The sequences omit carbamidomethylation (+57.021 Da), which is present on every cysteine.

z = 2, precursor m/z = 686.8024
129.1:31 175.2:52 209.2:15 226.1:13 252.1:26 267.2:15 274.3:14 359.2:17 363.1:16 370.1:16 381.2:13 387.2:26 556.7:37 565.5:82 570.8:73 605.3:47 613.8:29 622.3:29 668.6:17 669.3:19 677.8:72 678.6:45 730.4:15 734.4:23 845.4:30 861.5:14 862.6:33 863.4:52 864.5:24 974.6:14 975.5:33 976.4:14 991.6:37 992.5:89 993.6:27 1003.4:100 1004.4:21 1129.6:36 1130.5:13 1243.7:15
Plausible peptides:
  RDDLDDDSAHLT: very likely
PTMs: none; Formula: C54H85N17O25; Mass error: -0.0 ppm; Bond coverage: 5 of 11; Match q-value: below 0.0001; Protein's organism: Mycolicibacterium smegmatis; Measured neutral mass: 1371.590 Da
Interpreted peaks:
a1: 129.1
a3: 359.2
b3-NH3 or y3: 370.1
b3: 387.2
b10++: 570.8
prec-H2O++: 677.8
b6: 730.4
b7: 845.4
b9: 1003.4
b9 M+1: 1004.4

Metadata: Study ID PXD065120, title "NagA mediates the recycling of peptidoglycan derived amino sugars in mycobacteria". Organism of origin: Mycolicibacterium smegmatis. Recorded for this sample: material: whole cells; medium: Middlebrook 7H9; time: mid-exponential phase (OD600 0.8); genotype: wild type. Digestion enzyme: trypsin. The experiment used Orbitrap Fusion as its mass spectrometer. Expect fragment mass errors of up to 0.5 m/z.